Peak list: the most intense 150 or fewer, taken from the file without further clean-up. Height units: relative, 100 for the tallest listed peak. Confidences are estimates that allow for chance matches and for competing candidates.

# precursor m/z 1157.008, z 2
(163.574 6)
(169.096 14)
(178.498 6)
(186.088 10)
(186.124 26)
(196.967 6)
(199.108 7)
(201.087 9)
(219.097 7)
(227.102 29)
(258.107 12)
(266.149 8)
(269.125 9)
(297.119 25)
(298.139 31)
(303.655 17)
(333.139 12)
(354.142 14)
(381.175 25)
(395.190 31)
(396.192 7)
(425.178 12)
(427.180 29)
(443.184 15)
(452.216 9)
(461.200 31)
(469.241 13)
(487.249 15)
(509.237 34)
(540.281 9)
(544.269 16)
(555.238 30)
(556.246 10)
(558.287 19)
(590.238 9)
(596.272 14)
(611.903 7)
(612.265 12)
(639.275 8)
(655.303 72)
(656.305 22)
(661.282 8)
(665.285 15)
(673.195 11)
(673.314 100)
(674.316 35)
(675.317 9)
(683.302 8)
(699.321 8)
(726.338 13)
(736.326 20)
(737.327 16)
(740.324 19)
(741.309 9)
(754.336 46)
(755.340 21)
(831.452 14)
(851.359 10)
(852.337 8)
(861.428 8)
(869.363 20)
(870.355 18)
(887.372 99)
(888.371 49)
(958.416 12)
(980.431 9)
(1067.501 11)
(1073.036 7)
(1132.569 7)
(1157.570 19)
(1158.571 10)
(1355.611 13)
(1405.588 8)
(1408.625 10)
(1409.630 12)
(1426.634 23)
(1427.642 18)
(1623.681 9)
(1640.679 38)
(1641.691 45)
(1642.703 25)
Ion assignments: y2 +AE at 219.097, y4 +GG at 333.139, y5 +Q at 461.200, y6 +E at 590.238, y7 +A at 661.282, y9 +PE at 887.372, y10 +A at 958.416, y17 at 1640.679, b4 at 487.249, b5 +A at 558.287, b6 +D at 673.314, b10 at 1067.501, b13 +NSS at 1355.611, b14 +A at 1426.634, y2-H2O at 201.087, y3-H2O at 258.107, y5-H2O at 443.184, y9-H2O at 869.363, y9-NH3 at 870.355, y17-NH3 at 1623.681, b4-H2O at 469.241, b5-H2O at 540.281, b6-H2O at 655.303, b14-H2O at 1408.625, b14-NH3 at 1409.630, PA internal at 169.096, QG internal at 186.088, PE-CO internal at 199.108, PE internal at 227.102, PPA internal at 266.149, PAE internal at 298.139, ADPP internal at 381.175, PPAE internal at 395.190, PEAE internal at 427.180, PPAEN internal at 509.237, PEAEQ internal at 555.238, PEAEQG internal at 612.265, PPAE internal isotope at 396.192, PEAEQ internal isotope at 556.246, b6-H2O isotope at 656.305, b6 isotope at 674.316, b6 2nd isotope at 675.317, y9 isotope at 888.371, b14 isotope at 1427.642, y17 isotope at 1641.691, y17 2nd isotope at 1642.703
Best match: ETK(cam)AADPPAENSSAPEAEQGGAE 70%
Precursor neutral mass: 2312.001 Da

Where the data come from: The study's record names Caenorhabditis elegans and Homo sapiens. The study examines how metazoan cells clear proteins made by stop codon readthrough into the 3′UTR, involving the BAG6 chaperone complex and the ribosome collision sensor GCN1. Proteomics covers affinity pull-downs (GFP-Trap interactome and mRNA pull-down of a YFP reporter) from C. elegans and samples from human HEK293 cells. The peptides result from digestion with trypsin. Fragment spectra were generated by HCD and measured on Q Exactive HF.